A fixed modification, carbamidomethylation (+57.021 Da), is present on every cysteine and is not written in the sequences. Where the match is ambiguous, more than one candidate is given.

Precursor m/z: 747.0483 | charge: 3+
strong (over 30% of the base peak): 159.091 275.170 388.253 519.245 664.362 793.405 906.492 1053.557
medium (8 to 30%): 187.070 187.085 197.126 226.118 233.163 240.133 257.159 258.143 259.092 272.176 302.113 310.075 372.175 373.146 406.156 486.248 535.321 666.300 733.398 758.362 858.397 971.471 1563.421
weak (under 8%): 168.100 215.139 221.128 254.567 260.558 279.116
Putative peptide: ADWLDKELNTFIEEFLQK, very strong
Modifications: none
Chemical formula: C104H155N23O32
Error: +1.0 ppm
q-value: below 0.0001
Species: Mytilus edulis
Observed mass: 2238.123 Da
Peak assignments: 159.09 immonium W, 187.07 b2, 257.16 y2-H2O, 258.14 y2-NH3, 259.09 int(EE), 275.17 y2, 302.11 int(DW), 372.18 int(IEE), 373.15 b3, 388.25 y3, 406.16 int(EEF), 486.25 b8 2+, 519.25 int(FIEE), 535.32 y4, 664.36 y5, 793.41 y6, 858.40 b7, 906.49 y7, 971.47 b8, 1053.56 y8

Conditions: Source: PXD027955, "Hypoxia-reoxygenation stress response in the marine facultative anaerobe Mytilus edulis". The origin of the sample is Mytilus edulis. The sample: material: digestive gland mitochondria; extract: phosphoprotein enrichment; treatment: hypoxia-reoxygenation (10 min anoxia, 15 min reoxygenation). The digest was prepared with trypsin. Which instrument? Q Exactive.